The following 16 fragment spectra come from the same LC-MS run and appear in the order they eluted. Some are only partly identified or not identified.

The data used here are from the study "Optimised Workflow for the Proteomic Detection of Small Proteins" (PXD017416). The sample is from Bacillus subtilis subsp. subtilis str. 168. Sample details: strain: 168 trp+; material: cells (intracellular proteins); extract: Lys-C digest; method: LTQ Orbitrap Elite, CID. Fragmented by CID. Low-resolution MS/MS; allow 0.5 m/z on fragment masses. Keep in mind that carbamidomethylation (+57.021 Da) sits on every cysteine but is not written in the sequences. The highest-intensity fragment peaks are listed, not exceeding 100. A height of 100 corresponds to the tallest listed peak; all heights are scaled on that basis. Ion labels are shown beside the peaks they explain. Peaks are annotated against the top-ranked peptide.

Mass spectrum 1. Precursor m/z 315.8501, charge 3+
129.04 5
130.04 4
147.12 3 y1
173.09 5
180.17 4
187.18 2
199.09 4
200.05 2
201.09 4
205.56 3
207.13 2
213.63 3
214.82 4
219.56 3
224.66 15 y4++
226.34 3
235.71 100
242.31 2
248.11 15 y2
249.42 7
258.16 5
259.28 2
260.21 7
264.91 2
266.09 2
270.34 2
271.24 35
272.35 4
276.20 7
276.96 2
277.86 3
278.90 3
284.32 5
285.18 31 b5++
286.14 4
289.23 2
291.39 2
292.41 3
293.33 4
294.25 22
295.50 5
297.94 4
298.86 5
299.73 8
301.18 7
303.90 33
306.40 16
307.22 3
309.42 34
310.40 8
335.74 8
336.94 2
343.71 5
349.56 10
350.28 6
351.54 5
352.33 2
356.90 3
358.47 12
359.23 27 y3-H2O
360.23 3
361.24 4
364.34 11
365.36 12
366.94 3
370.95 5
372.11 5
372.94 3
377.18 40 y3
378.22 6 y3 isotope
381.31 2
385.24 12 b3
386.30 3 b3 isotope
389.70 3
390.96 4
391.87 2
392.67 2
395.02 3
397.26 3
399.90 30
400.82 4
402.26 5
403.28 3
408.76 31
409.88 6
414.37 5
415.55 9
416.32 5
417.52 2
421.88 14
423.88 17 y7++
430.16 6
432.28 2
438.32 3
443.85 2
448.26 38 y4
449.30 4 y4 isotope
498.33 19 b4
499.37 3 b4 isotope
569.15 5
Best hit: VREIAETK
Match probability: 99%
Species: Bacillus subtilis | Order not shown by the fragments: R2-E3

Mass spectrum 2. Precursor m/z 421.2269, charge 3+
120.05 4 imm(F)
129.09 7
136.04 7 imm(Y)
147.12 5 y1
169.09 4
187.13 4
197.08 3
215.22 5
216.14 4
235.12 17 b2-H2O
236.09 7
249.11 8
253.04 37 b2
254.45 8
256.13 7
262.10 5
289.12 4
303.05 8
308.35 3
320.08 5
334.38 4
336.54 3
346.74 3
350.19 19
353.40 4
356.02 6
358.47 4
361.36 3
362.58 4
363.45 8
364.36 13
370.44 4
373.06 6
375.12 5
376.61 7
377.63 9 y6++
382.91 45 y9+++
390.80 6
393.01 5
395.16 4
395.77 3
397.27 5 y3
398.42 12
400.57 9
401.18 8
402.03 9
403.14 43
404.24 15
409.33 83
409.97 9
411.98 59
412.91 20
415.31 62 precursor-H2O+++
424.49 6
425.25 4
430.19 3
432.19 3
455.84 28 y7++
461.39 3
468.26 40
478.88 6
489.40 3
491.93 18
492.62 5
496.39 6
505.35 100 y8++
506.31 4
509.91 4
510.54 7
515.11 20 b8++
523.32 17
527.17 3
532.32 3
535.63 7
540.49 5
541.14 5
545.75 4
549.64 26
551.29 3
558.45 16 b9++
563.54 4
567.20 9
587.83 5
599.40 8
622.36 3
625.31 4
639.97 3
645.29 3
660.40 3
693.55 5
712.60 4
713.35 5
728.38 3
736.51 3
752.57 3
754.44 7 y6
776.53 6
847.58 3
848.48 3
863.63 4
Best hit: DHVRPFLYSK
Match probability: 99%
Species: Bacillus subtilis | Order not shown by the fragments: P5-L7

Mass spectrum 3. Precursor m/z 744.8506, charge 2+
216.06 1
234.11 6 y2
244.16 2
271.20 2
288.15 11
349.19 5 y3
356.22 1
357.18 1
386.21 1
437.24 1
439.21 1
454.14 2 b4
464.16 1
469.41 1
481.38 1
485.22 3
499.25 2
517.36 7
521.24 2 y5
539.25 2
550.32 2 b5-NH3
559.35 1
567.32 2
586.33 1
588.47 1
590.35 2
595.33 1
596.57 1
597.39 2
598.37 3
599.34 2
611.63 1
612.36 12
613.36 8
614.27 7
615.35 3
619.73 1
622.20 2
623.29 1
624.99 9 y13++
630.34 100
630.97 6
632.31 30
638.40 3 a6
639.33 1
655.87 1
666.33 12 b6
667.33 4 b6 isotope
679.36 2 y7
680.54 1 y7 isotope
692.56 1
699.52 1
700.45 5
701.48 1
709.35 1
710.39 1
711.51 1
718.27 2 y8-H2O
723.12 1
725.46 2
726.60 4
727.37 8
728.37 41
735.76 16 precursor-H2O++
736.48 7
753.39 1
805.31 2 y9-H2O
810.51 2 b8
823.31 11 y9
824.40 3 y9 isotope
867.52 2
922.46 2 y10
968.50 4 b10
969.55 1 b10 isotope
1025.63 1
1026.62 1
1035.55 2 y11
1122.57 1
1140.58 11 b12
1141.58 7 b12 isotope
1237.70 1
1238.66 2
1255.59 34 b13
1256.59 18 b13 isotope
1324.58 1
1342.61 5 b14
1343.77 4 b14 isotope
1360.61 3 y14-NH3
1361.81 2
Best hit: (-17.03)-QEGRLVSGGTGDDSK
Match probability: 99%
Species: Bacillus subtilis | Order not shown by the fragments: Q1-E2, G3-R4, S7-G8, G9-T10, G11-D12

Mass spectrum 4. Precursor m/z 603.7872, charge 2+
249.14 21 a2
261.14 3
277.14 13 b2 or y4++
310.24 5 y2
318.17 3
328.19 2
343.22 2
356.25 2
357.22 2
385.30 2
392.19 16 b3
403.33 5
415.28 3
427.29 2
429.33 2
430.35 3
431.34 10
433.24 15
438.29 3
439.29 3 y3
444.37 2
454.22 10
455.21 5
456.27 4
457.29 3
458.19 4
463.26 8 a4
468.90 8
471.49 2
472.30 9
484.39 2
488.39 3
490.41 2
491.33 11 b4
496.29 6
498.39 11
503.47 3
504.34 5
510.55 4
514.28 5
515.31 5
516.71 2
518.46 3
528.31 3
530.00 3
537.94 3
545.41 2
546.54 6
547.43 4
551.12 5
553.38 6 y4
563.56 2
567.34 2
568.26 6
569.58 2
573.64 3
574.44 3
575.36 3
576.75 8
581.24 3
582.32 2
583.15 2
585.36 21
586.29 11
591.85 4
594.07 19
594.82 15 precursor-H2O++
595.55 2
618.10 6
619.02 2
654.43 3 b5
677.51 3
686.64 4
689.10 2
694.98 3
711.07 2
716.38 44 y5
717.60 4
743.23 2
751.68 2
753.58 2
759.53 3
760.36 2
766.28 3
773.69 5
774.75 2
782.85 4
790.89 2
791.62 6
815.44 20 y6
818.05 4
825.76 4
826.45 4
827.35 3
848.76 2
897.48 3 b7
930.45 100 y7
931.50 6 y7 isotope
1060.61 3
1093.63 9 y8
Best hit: LYDVYNEYK
Match probability: 99%
Species: Bacillus subtilis | Order not shown by the fragments: Y8-K9

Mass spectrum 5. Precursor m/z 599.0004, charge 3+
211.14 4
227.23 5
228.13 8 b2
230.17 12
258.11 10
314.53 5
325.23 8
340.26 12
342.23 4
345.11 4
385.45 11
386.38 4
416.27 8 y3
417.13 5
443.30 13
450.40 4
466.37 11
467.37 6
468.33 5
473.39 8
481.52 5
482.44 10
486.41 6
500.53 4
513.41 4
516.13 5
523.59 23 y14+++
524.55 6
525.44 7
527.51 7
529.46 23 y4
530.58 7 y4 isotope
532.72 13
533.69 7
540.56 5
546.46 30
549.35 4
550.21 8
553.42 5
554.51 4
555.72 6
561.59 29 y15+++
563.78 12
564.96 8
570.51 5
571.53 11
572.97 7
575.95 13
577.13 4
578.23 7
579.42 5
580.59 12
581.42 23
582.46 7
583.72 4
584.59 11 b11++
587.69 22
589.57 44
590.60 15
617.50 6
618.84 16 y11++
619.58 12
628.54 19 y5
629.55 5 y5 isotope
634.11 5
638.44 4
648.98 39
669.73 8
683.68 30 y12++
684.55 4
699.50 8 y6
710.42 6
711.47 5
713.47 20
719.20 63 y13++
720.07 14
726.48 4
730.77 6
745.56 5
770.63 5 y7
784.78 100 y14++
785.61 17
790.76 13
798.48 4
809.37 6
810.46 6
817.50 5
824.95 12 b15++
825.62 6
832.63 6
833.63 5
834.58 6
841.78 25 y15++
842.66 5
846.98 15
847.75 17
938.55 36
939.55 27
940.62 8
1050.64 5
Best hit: LNMAEHVTEAAVIIRK
Match probability: 99%
Species: Bacillus subtilis | Order not shown by the fragments: H6-E9, I14-R15

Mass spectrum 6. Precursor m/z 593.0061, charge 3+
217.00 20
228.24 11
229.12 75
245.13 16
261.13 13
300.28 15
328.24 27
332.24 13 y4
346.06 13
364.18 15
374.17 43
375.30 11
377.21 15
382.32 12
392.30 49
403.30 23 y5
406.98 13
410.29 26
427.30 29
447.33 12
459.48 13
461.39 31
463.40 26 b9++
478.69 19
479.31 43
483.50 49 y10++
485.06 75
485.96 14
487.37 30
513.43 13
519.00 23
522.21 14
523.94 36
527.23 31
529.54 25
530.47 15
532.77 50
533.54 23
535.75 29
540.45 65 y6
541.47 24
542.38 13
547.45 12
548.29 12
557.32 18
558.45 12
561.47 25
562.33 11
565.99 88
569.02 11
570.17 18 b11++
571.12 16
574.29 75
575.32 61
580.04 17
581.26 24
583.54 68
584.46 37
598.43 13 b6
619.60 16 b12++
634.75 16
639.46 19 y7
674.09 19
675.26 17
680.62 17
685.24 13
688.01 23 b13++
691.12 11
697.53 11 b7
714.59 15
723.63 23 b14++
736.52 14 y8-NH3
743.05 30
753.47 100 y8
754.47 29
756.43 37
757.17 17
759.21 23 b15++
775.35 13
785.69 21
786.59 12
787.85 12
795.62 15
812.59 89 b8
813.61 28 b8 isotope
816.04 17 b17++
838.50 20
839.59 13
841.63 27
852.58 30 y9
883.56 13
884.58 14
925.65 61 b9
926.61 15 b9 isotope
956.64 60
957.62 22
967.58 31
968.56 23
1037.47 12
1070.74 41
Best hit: RLASLGVDLVNVHAAGGK
Match probability: 99%
Species: Bacillus subtilis | Order not shown by the fragments: R1-G6

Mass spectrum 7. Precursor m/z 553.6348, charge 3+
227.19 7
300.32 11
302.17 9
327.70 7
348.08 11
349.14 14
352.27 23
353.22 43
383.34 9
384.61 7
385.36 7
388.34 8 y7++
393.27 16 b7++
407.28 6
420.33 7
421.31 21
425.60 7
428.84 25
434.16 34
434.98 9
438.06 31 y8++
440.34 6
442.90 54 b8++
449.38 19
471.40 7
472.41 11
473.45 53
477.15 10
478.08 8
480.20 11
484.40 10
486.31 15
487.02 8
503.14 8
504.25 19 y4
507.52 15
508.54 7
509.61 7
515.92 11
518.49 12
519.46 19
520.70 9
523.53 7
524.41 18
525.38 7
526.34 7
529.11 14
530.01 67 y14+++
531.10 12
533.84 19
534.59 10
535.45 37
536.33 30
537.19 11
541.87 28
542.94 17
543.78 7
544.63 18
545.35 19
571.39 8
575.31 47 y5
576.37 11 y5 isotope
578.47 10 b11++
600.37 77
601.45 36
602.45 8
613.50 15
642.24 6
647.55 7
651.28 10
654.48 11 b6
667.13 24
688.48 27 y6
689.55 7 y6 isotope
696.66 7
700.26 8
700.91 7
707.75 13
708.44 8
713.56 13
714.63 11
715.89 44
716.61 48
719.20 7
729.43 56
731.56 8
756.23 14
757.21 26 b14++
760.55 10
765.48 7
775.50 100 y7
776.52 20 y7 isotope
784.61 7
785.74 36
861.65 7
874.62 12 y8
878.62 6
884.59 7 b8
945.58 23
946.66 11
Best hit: ANRLAQMVSLADEIK
Match probability: 99%
Species: Bacillus subtilis | Order not shown by the fragments: N2-Q6, D12-I14

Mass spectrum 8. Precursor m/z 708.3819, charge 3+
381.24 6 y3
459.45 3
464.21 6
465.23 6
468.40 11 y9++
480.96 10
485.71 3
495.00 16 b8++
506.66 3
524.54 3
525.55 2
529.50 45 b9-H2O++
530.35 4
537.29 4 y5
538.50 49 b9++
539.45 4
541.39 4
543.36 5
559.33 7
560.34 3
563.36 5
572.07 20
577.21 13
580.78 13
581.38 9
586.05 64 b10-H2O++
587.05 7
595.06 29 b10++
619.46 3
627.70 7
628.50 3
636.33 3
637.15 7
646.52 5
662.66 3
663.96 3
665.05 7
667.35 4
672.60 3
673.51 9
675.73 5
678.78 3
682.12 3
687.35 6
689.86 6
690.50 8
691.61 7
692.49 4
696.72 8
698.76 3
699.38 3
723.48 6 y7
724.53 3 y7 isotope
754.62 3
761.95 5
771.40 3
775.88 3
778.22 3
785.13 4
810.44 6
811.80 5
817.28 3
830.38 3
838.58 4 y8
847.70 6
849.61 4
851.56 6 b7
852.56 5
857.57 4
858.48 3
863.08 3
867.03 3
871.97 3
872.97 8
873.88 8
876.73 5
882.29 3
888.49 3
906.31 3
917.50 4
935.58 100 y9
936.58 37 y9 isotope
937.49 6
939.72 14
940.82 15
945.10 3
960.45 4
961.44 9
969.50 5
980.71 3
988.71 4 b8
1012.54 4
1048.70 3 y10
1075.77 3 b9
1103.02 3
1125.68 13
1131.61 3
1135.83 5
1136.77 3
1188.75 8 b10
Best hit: VSFFRTIHSIPDSVGVSFK
Match probability: 99%
Species: Bacillus subtilis | Order not shown by the fragments: V1-I7, S13-V14, G15-V16, S17-K19

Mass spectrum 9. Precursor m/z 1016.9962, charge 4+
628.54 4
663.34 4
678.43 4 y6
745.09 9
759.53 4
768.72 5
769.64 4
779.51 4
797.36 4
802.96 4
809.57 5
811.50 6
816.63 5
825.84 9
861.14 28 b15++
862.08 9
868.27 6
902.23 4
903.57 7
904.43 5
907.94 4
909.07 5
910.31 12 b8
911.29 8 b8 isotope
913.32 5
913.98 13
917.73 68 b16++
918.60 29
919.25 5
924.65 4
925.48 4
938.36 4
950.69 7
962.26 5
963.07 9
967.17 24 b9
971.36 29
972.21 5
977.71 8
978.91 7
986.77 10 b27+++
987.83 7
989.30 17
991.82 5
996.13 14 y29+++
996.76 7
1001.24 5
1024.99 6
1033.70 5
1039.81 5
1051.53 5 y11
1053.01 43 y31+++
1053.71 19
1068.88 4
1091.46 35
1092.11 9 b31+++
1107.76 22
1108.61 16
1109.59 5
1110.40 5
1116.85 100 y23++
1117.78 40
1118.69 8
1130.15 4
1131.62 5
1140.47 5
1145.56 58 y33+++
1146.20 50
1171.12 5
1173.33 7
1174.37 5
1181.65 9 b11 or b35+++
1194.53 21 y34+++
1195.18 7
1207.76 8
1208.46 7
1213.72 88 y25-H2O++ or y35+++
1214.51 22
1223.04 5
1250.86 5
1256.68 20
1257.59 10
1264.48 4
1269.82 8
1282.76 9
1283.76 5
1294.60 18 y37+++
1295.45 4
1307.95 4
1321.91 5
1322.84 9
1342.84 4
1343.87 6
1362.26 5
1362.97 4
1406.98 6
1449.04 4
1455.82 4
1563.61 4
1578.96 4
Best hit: LANEGFYDGLTFHRVIPGFVSQGGCPHGTGTGGPGYTIK
Match probability: 99%
Species: Bacillus subtilis | Order not shown by the fragments: L1-A2, N3-G5, Y7-D8, T11-V15, P17-H27, T29-T31, P34-K39

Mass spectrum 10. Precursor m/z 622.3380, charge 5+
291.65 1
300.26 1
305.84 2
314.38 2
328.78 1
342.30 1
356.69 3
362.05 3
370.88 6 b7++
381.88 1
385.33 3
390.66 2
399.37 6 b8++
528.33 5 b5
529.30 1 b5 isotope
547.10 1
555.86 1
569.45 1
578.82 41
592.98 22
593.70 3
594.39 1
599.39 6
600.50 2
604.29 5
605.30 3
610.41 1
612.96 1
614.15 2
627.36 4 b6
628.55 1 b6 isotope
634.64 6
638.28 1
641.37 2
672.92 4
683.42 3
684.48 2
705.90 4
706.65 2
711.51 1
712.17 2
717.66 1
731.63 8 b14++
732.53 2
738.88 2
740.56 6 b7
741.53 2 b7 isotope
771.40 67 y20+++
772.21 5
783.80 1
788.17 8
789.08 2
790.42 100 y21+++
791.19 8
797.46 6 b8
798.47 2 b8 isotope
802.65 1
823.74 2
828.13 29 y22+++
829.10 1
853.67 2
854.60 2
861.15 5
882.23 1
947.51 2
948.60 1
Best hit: GRVSQVLGPVVDVRFEDGHLPEIYNAIK
Match probability: 90%
Species: Bacillus subtilis | Order not shown by the fragments: G1-Q5, P9-R14, F15-K28

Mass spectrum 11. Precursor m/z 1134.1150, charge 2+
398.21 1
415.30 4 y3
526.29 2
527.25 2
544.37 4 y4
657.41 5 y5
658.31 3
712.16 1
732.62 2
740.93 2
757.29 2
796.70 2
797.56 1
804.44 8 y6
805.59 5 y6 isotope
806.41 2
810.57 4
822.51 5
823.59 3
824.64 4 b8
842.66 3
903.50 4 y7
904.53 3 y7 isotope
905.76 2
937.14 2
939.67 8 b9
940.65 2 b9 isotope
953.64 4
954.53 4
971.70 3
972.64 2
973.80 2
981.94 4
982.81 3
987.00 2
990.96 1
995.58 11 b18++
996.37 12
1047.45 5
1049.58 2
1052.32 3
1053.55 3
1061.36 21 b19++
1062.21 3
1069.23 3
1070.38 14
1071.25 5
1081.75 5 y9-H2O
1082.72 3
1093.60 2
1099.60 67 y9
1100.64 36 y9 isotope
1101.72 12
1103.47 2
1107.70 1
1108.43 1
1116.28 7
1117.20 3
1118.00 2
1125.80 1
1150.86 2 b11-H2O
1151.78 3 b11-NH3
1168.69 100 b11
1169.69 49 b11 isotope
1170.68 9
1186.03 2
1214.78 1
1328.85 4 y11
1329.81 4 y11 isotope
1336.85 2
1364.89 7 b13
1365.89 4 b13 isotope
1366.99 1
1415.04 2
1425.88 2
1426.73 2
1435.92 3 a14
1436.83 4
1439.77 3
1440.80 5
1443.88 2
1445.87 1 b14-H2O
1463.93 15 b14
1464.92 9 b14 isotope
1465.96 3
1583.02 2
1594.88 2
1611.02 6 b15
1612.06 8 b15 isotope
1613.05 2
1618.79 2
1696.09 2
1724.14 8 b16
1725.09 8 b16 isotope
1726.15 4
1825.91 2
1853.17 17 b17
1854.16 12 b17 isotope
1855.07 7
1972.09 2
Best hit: GLLISAIRDNDPVVFLEHMK
Match probability: 99%
Species: Bacillus subtilis | Order not shown by the fragments: G1-R8, N10-D11, P12-V13

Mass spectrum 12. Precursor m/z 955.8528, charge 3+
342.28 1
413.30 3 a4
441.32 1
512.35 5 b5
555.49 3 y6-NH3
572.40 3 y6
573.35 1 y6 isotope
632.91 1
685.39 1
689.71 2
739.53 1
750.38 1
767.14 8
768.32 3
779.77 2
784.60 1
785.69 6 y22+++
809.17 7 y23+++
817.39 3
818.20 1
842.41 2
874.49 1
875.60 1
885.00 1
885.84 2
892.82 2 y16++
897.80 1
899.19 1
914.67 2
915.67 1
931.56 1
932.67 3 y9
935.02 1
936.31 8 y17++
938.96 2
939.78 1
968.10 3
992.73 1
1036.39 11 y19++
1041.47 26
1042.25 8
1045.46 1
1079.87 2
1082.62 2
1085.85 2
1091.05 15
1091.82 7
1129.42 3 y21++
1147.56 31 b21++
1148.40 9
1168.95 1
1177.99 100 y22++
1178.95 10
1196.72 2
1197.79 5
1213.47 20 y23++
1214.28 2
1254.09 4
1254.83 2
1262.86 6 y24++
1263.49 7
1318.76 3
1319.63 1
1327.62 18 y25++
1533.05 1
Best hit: VIEVAPSVSLSPELRDQICEAAVALAK
Match probability: 99%
Species: Bacillus subtilis | Order not shown by the fragments: V1-I2, S7-V8, S9-L10, P12-I18, C19-A21, A22-K27

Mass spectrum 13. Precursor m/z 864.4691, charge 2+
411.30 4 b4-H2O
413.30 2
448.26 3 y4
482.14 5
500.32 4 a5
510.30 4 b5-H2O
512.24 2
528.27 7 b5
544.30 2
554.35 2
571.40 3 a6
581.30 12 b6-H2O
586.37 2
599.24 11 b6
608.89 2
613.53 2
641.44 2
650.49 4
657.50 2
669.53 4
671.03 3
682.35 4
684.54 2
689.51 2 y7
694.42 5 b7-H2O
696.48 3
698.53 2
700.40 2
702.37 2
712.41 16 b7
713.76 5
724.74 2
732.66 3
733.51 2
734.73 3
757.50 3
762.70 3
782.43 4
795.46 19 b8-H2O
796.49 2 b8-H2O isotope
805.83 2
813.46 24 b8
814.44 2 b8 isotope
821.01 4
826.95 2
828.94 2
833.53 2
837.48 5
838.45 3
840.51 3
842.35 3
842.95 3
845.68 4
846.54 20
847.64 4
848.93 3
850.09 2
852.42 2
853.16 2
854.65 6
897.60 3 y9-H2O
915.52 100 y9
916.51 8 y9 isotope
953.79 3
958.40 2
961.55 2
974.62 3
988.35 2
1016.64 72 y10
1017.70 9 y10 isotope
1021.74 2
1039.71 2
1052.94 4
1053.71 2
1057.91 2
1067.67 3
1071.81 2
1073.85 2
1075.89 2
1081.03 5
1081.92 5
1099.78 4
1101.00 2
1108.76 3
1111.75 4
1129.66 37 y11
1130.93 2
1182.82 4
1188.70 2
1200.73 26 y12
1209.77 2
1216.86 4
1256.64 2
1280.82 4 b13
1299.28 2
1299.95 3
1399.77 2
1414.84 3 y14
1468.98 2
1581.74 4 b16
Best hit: ELADVALTPEGLAGMIK
Match probability: 99%
Species: Bacillus subtilis | Order not shown by the fragments: E1-A3, D4-V5, P9-E10, G11-A13, G14-I16

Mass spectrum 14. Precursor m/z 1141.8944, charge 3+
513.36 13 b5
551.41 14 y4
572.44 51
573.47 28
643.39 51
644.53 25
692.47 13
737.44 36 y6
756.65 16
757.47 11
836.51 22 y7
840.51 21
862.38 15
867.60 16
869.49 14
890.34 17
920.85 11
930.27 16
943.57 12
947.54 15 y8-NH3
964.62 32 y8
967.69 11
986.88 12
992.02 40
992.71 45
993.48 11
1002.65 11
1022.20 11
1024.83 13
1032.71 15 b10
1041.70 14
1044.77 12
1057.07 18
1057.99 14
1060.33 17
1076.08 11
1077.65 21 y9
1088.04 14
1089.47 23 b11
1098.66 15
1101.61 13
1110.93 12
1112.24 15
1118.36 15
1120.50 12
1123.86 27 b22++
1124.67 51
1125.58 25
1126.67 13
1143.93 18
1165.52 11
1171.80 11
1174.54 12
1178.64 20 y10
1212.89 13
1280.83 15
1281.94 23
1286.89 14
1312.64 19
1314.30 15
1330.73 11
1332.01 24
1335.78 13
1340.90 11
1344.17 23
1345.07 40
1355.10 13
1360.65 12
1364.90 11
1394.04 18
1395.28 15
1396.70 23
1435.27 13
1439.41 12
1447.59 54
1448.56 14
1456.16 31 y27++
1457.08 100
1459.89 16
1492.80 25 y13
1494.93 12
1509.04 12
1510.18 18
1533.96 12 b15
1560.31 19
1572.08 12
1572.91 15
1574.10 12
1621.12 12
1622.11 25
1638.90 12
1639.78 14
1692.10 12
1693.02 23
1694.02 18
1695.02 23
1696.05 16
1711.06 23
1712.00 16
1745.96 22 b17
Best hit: VNAEVPSSFTGTITELVGEEGQTLQVGEMICK
Match probability: 90%
Species: Bacillus subtilis | Order not shown by the fragments: V1-V5, P6-T10, T12-E15, L16-V17, G18-E19, E20-Q22, G27-E28, M29-K32

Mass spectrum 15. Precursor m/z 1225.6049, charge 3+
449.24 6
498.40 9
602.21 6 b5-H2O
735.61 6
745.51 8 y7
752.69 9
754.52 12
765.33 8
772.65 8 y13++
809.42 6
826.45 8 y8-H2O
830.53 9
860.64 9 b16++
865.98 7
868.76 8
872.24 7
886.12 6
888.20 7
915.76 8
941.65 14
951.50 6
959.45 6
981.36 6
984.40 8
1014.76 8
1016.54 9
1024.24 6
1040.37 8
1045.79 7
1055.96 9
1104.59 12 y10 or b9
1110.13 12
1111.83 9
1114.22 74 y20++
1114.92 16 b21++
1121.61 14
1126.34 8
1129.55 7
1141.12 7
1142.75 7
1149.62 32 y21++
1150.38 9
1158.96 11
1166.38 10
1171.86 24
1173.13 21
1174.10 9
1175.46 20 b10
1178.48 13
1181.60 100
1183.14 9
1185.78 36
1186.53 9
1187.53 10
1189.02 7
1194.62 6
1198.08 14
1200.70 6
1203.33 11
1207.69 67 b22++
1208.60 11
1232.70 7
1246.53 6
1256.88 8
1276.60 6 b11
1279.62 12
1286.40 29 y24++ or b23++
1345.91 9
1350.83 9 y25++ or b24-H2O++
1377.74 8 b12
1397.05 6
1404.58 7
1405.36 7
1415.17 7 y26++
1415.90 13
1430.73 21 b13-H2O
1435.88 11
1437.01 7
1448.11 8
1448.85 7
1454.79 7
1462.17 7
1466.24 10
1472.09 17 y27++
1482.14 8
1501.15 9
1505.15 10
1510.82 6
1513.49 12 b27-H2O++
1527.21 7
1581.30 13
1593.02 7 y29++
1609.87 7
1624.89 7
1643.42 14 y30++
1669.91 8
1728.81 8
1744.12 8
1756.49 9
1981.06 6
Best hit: EEMTEILEEATTAPSSVNAQPWRFLVIDSPEGK
Match probability: 90%
Species: Bacillus subtilis | Order not shown by the fragments: E1-M3, E5-I6, E8-A10, P14-S16, V17-Q20, R23-V26, I27-K33

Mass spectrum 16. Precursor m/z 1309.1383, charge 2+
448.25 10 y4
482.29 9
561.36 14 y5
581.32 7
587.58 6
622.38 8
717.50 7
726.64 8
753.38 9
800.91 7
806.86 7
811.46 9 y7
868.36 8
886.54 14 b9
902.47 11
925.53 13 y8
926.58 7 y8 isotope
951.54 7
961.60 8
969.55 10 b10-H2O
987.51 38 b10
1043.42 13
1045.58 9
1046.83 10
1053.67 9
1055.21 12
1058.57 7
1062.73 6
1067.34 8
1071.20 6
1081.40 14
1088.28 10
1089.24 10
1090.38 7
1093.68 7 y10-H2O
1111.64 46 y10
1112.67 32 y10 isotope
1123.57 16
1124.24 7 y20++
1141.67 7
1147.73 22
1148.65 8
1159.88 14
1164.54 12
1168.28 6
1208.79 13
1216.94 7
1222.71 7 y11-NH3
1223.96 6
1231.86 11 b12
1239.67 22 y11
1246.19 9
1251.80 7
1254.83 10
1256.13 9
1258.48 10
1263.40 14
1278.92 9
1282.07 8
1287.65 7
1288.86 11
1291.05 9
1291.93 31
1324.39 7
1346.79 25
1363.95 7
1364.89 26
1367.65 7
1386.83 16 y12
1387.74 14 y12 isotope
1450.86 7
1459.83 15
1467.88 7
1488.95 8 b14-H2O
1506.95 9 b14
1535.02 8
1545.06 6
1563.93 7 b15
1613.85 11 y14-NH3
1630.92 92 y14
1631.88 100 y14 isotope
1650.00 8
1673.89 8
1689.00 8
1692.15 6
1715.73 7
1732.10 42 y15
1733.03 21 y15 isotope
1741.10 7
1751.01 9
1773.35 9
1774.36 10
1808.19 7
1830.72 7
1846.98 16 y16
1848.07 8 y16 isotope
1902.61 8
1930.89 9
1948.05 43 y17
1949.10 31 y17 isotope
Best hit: ADAISVLTDTPFFQGENSYLSDVK
Match probability: 50%
Next best: ADALSVLTDTPFFQGENSYLSDVK (50%)
These differ only by I and L, which have the same mass.